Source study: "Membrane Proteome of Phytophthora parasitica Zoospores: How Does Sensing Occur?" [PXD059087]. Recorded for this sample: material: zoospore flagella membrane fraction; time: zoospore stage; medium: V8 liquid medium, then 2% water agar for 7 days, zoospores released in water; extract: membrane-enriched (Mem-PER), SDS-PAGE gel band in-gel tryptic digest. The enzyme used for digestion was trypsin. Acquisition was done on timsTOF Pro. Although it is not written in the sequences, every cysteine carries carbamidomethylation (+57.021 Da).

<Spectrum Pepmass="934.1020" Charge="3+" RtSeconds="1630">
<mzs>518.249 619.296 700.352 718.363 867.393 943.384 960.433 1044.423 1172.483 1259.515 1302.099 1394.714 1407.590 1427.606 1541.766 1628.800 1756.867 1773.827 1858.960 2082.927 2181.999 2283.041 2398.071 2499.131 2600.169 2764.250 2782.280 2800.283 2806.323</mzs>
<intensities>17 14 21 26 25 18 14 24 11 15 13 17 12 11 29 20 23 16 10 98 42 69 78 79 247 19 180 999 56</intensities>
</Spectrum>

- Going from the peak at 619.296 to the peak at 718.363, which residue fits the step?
  The separation is 99.067, consistent with valine (V) at residue mass 99.068.

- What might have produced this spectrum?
  TVTTDTVYM[Oxidation]RPIFSGATDNSNLDHE - 85%; or TVTTDTVYMRP[Oxidation]IFSGATDNSNLDHE - 10%
The site of the modification is ambiguous.

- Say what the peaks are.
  {"2800.28": "prec", "2600.17": "y23", "2082.93": "y18", "2499.13": "y22", "2398.07": "y21", "2283.04": "y20", "2182.00": "y19", "1541.77": "b13", "718.36": "b7", "867.39": "y23+++", "1044.42": "y9", "1756.87": "b16", "700.35": "b7-H2O", "1628.80": "b14", "943.38": "y8", "1394.71": "b12", "518.25": "b5", "1259.52": "y12", "619.30": "b6", "960.43": "y17++", "1172.48": "y11"}